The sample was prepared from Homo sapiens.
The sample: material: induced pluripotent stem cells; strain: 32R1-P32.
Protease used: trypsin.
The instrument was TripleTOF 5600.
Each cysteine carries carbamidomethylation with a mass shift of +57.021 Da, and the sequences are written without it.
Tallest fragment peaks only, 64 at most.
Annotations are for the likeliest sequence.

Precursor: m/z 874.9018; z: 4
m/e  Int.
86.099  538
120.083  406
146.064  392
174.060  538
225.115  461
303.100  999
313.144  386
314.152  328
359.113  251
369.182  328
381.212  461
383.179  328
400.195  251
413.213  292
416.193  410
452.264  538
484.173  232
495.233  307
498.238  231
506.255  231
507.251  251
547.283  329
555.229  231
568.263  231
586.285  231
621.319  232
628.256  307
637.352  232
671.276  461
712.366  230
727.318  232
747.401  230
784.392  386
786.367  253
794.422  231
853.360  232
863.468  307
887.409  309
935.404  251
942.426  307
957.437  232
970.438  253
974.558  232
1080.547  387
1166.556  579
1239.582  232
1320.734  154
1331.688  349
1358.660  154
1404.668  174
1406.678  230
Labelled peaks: 381.212 (y3), 784.392 (y7), 1166.556 (y11), 1404.668 (y26²⁺), 174.060 (b1), 303.100 (b2), 416.193 (b3), 671.276 (b6-H2O), 146.064 (a1), 120.083 (Imm-F)
Matches:
- [Acetyl]-MELDSALEAPSQEDSNLSEELSHSAFGQAFSK - 60%
- none of these - 40%
Neutral mass: 3495.578 Da